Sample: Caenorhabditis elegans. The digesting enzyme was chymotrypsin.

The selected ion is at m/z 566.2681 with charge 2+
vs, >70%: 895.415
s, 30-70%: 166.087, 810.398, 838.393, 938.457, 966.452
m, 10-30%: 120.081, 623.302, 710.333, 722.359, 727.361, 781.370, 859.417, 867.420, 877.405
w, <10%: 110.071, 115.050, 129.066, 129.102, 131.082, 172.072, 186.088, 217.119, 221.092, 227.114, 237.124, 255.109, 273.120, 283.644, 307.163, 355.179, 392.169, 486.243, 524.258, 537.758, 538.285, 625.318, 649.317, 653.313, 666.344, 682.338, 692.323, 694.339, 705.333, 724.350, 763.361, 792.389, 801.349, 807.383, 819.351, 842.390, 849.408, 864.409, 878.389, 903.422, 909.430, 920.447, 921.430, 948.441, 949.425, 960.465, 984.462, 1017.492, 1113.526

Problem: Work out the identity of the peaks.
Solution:
y1 +F 166.09
y2 +A 237.12
y7 722.36
y8 +H 859.42
y9 +T 960.47
y10 +G 1017.49
y11++ +G 537.76
b2 +GG 115.05
b3 +G 172.07
b4 +T 273.12
b6++ +HR 283.64
b7 +S 653.31
b8 +G 710.33
b9 +Q 838.39
b10 +G 895.42
b11 +A 966.45
y7-NH3 705.33
y8-NH3 842.39
b4-H2O 255.11
b5-H2O 392.17
b8-H2O 692.32
b10-H2O 877.41
b10-NH3 878.39
b11-H2O 948.44
b11-NH3 949.43
a7 625.32
a8 682.34
a9 810.40
a10 867.42
a11 938.46
int GA 129.07
int GQ 186.09
Imm-H 110.07
Imm-F 120.08

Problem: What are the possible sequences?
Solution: {"GGGTHRSGQGAF": "almost certain, 99%"}

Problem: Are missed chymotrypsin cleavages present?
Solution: Missed sites: 0.

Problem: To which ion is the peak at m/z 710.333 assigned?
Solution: The peak at m/z 710.333 comes from b8, that is, the first 8 residues (GGGTHRSG), charge 1+.

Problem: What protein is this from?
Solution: Large ribosomal subunit protein uL4 (rpl-4, O02056), residues 80 to 91.

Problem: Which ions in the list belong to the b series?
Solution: b2, b3, b4, b6, b7, b8, b9, b10 and b11.